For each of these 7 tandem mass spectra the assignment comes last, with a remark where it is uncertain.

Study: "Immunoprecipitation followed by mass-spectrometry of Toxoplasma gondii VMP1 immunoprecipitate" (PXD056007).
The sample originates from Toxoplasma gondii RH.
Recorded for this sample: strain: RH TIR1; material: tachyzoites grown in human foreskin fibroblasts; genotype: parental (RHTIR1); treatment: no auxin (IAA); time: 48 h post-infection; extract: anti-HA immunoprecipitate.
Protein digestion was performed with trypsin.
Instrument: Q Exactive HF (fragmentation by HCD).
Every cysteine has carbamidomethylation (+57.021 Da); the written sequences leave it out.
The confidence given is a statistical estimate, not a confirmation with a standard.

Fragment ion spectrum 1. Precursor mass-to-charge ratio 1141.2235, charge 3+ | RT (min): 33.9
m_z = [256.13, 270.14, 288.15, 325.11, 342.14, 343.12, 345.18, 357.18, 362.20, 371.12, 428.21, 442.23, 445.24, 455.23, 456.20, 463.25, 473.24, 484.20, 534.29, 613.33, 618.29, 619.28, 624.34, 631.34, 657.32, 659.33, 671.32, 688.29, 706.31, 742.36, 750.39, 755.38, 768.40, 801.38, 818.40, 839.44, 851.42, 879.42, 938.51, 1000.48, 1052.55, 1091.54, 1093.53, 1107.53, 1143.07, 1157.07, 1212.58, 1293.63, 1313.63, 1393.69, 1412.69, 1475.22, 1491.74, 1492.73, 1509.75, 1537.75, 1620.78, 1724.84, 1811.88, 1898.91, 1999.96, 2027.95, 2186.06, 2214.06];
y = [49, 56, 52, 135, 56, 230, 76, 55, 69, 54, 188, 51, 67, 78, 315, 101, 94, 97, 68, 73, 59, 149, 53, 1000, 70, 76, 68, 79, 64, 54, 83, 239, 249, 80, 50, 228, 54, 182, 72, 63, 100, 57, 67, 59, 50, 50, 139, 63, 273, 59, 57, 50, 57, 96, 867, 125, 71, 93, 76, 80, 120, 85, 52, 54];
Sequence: QSSGLYSLSSVVS[Formyl]VTSSSQPVTCNVAHPATNTK [60%] or QSSGLYSLS[Formyl]SVVSVTSSSQPVTCNVAHPATNTK [10%] or QSSGLYSLSS[Formyl]VVSVTSSSQPVTCNVAHPATNTK [10%]
Neutral mass: 3420.649 Da
Identified fragments under the best match: 362.20 (y(3)) | 463.25 (y(4)) | 534.29 (y(5)) | 631.34 (y(6)) | 768.40 (y(7)) | 839.44 (y(8)) | 938.51 (y(9)) | 1052.55 (y(10)) | 1212.58 (y(11)) | 1313.63 (y(12)) | 657.32 (y(12)²⁺) | 1412.69 (y(13)) | 1509.75 (y(14)) | 755.38 (y(14)²⁺) | 1724.84 (y(16)) | 1811.88 (y(17)) | 1898.91 (y(18)) | 1999.96 (y(19)) | 1000.48 (y(19)²⁺) | 2214.06 (y(21)) | 1107.53 (y(21)²⁺) | 1157.07 (y(22)²⁺) | 1293.63 (y(25)²⁺) | 1393.69 (y(27)²⁺) | 1475.22 (y(28)²⁺) | 473.24 (b(5)) | 345.18 (y(3)-NH3) | 445.24 (y(4)-H2O) | 613.33 (y(6)-H2O) | 750.39 (y(7)-H2O) | 1491.74 (y(14)-H2O) | 1492.73 (y(14)-NH3) | 1620.78 (y(15)-NH3) | 342.14 (b(4)-H2O) | 343.12 (b(4)-NH3) | 455.23 (b(5)-H2O) | 618.29 (b(6)-H2O) | 619.28 (b(6)-NH3) | 706.31 (b(7)-NH3) | 818.40 (b(8)-H2O) | 1091.54 (b(11)-H2O) | 270.14 (int(PAT)) | 288.15 (int(SLS)) | 671.32 (int(PVTCNV))

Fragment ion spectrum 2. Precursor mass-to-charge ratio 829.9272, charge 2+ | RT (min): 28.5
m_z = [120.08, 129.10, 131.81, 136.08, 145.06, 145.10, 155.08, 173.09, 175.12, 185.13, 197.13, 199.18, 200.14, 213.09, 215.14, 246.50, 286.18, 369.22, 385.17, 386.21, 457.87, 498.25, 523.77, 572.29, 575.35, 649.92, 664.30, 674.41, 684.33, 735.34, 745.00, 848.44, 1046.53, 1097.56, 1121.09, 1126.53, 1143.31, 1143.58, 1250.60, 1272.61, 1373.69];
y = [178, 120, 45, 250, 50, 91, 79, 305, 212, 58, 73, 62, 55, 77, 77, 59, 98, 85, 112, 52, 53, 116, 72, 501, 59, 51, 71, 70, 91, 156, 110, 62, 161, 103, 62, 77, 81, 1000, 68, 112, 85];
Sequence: TALTEPPTLAYS[Formyl]PNR [85%]
Monoisotopic mass: 1657.8312 Da; Bond coverage: 10 of 14; Neutral mass: 1657.840 Da; Order not fixed by the main ion series: T1-A2, P7-T8, Y11-S12, P13-N14
Identified fragments: 175.12 (y(1)) | 386.21 (y(3)) | 664.30 (y(5)) | 735.34 (y(6)) | 848.44 (y(7)) | 1046.53 (y(9)) | 523.77 (y(9)²⁺) | 1143.58 (y(10)) | 572.29 (y(10)²⁺) | 1272.61 (y(11)) | 1373.69 (y(12)) | 173.09 (b(2)) | 286.18 (b(3)) | 1126.53 (y(10)-NH3) | 155.08 (b(2)-H2O) | 369.22 (b(4)-H2O) | 498.25 (b(5)-H2O) | 145.10 (a(2)) | 185.13 (int(AL)) | 197.13 (int(LT-H2O)) | 213.09 (int(S[Formyl]P)) | 215.14 (int(LT)) | 136.08 (imm(Y))

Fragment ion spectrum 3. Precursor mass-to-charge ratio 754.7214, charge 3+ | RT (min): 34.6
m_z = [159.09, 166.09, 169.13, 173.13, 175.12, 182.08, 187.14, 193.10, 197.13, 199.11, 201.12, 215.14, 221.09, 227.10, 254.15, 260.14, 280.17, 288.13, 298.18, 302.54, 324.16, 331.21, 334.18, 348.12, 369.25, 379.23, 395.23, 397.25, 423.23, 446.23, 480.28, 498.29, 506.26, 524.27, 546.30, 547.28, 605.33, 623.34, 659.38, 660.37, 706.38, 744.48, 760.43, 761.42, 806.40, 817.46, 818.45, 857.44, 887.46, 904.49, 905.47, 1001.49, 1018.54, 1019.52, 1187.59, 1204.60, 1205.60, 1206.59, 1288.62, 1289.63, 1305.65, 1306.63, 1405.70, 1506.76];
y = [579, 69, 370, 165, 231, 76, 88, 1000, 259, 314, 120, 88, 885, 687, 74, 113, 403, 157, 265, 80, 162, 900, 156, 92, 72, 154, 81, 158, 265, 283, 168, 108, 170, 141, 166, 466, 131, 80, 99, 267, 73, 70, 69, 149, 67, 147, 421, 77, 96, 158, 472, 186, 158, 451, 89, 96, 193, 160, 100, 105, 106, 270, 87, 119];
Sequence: GYLPEPVTVTWNSGTLTN[Deamidated]GVR [99%]
Monoisotopic mass: 2261.1328 Da; Bond coverage: 15 of 20; Neutral mass: 2261.142 Da; Order not fixed by the main ion series: G1-Y2, P4-V7, G19-V20
Identified fragments: 175.12 (y(1)) | 331.21 (y(3)) | 446.23 (y(4)) | 547.28 (y(5)) | 660.37 (y(6)) | 761.42 (y(7)) | 818.45 (y(8)) | 905.47 (y(9)) | 1019.52 (y(10)) | 1205.60 (y(11)) | 1306.63 (y(12)) | 1405.70 (y(13)) | 1506.76 (y(14)) | 221.09 (b(2)) | 334.18 (b(3)) | 857.44 (b(8)) | 887.46 (y(9)-H2O) | 1001.49 (y(10)-H2O) | 1187.59 (y(11)-H2O) | 1288.62 (y(12)-H2O) | 193.10 (a(2)) | 169.13 (int(PV-CO)) | 173.13 (int(VT-CO)) | 187.14 (int(TL-CO)) | 197.13 (int(PV)) | 199.11 (int(PE-CO)) | 201.12 (int(VT)) | 215.14 (int(TL)) | 227.10 (int(PE)) | 260.14 (int(TW-CO)) | 280.17 (int(PVT-H2O)) | 288.13 (int(TW)) | 298.18 (int(PVT)) | 324.16 (int(PEP)) | 397.25 (int(PVTV)) | 423.23 (int(PEPV)) | 498.29 (int(PVTVT)) | 524.27 (int(PEPVT)) | 623.34 (int(PEPVTV)) | 159.09 (imm(W)) | 1289.63 (y(12)-H2O+i)

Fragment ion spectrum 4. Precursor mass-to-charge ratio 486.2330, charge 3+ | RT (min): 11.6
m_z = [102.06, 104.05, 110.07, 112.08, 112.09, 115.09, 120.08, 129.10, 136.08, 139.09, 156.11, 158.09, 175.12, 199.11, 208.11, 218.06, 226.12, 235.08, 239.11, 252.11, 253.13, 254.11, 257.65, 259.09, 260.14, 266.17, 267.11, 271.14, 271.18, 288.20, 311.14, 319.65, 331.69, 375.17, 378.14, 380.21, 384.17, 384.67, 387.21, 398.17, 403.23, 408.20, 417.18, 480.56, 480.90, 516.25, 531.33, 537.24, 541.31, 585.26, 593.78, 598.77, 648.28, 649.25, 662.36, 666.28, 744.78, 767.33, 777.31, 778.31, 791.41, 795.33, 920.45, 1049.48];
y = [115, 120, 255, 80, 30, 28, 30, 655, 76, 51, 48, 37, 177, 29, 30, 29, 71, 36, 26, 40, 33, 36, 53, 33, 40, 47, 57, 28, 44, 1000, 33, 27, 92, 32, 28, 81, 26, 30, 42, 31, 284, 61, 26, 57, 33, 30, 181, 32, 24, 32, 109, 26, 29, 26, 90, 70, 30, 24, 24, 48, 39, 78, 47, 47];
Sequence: [Formyl]-KNHEEEMKDLR [80%]
Neutral mass: 1455.677 Da
Identified fragments: 175.12 (y(1)) | 288.20 (y(2)) | 403.23 (y(3)) | 531.33 (y(4)) | 266.17 (y(4)²⁺) | 662.36 (y(5)) | 331.69 (y(5)²⁺) | 791.41 (y(6)) | 920.45 (y(7)) | 1049.48 (y(8)) | 593.78 (y(9)²⁺) | 271.14 (b(2)) | 136.08 (b(2)²⁺) | 408.20 (b(3)) | 537.24 (b(4)) | 666.28 (b(5)) | 795.33 (b(6)) | 398.17 (b(6)²⁺) | 585.26 (b(9)²⁺) | 158.09 (y(1)-NH3) | 271.18 (y(2)-NH3) | 257.65 (y(4)-NH3²⁺) | 387.21 (y(6)-H2O²⁺) | 516.25 (y(8)-H2O²⁺) | 253.13 (b(2)-H2O) | 254.11 (b(2)-NH3) | 648.28 (b(5)-H2O) | 649.25 (b(5)-NH3) | 777.31 (b(6)-H2O) | 778.31 (b(6)-NH3) | 129.10 (a(1)) | 380.21 (a(3)) | 767.33 (a(6)) | 480.56 (prec-NH3³⁺) | 239.11 (int(HE-CO)) | 252.11 (int(NH)) | 259.09 (int(EE)) | 260.14 (int(MK)) | 267.11 (int(HE)) | 375.17 (int(MKD)) | 102.06 (imm(E)) | 104.05 (imm(M)) | 110.07 (imm(H)) | 112.09 (imm(R-NH3))

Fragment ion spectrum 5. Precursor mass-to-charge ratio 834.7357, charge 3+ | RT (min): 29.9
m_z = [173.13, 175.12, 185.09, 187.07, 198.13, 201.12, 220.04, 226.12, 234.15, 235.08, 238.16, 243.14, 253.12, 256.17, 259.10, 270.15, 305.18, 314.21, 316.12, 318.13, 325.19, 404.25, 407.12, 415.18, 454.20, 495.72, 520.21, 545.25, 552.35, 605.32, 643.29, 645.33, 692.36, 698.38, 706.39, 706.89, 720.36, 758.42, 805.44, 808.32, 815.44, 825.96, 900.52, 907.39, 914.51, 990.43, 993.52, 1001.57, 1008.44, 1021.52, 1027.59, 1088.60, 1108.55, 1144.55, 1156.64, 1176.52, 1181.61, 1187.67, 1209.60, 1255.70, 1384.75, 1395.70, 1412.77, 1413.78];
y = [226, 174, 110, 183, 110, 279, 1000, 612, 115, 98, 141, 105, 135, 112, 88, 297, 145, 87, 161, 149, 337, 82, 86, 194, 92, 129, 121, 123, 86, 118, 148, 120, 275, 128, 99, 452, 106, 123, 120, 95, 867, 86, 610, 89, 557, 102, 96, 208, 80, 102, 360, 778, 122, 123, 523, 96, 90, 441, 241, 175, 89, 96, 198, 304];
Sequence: M[Oxidation]SGDLSSNVTVSVTSS[Formyl]TISSNVASK [30%] or M[Oxidation]SGDLSSNVTVSVTSST[Formyl]ISSNVASK [30%] or M[Oxidation]SGDLSSNVTVSVTS[Formyl]STISSNVASK [25%]
Taxon: Homo sapiens; Neutral mass: 2501.185 Da
Identified fragments under the best match: 234.15 (y(2)) | 305.18 (y(3)) | 404.25 (y(4)) | 605.32 (y(6)) | 692.36 (y(7)) | 805.44 (y(8)) | 1021.52 (y(10)) | 1108.55 (y(11)) | 1209.60 (y(12)) | 1395.70 (y(14)) | 235.08 (b(2)) | 407.12 (b(4)) | 520.21 (b(5)) | 808.32 (b(8)) | 907.39 (b(9)) | 1008.44 (b(10)) | 990.43 (b(10)-H2O) | 1176.52 (b(12)-H2O)

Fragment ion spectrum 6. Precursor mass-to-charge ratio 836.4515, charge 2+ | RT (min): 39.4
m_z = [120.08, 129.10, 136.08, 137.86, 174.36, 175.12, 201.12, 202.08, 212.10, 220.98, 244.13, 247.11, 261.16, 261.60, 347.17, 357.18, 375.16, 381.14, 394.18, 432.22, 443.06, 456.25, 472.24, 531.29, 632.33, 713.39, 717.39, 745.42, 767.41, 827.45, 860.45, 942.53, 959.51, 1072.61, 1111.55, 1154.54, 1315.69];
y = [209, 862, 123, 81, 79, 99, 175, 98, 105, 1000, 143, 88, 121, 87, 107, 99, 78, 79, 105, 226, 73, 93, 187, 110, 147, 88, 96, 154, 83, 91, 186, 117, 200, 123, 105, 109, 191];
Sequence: DLKDQIVDLTVGNNK [99%]
Monoisotopic mass: 1670.8839 Da; Bond coverage: 10 of 14; Taxon: Homo sapiens; Neutral mass: 1670.888 Da; Order not fixed by the main ion series: D1-K3, G12-N13, N14-K15
Identified fragments: 261.16 (y(2)) | 432.22 (y(4)) | 531.29 (y(5)) | 632.33 (y(6)) | 745.42 (y(7)) | 860.45 (y(8)) | 959.51 (y(9)) | 1072.61 (y(10)) | 1315.69 (y(12)) | 472.24 (b(4)) | 713.39 (b(6)) | 129.10 (y(1)-H2O) | 244.13 (y(2)-NH3) | 201.12 (a(2)) | 827.45 (prec-H2O²⁺) | 357.18 (int(DQI)) | 456.25 (int(DQIV))

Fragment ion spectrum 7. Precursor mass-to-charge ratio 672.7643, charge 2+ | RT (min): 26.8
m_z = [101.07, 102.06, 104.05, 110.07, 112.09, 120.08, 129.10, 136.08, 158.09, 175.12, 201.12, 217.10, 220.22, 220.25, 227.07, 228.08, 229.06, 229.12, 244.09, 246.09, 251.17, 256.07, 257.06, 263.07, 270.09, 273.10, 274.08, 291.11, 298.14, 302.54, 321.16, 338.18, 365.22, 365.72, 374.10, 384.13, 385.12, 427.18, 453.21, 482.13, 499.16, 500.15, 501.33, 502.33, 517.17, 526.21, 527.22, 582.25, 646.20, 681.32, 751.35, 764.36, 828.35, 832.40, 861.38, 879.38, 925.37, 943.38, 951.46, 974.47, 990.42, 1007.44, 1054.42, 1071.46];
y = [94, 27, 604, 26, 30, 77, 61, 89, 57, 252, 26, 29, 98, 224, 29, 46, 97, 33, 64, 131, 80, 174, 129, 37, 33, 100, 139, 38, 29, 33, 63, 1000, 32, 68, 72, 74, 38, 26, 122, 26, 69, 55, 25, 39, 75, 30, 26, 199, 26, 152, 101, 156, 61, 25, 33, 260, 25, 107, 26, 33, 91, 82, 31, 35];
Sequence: [Formyl]-NMQDM[Oxidation]VEDYR [30%]
Neutral mass: 1343.514 Da
Identified fragments: 175.12 (y(1)) | 338.18 (y(2)) | 453.21 (y(3)) | 582.25 (y(4)) | 681.32 (y(5)) | 828.35 (y(6)) | 943.38 (y(7)) | 274.08 (b(2)) | 517.17 (b(4)) | 158.09 (y(1)-NH3) | 321.16 (y(2)-NH3) | 764.36 (y(6)-CH4SO) | 879.38 (y(7)-CH4SO) | 925.37 (y(7)-H2O) | 1007.44 (y(8)-CH4SO) | 1054.42 (y(8)-NH3) | 527.22 (y(8)-H2O²⁺) | 256.07 (b(2)-H2O) | 257.06 (b(2)-NH3) | 384.13 (b(3)-H2O) | 385.12 (b(3)-NH3) | 499.16 (b(4)-H2O) | 500.15 (b(4)-NH3) | 646.20 (b(5)-H2O) | 246.09 (a(2)) | 201.12 (int(VE-CO)) | 229.12 (int(VE)) | 244.09 (int(QD)) | 263.07 (int(DM[Oxidation])) | 101.07 (imm(Q)) | 102.06 (imm(E)) | 104.05 (imm(M)) | 112.09 (imm(R-NH3)) | 136.08 (imm(Y))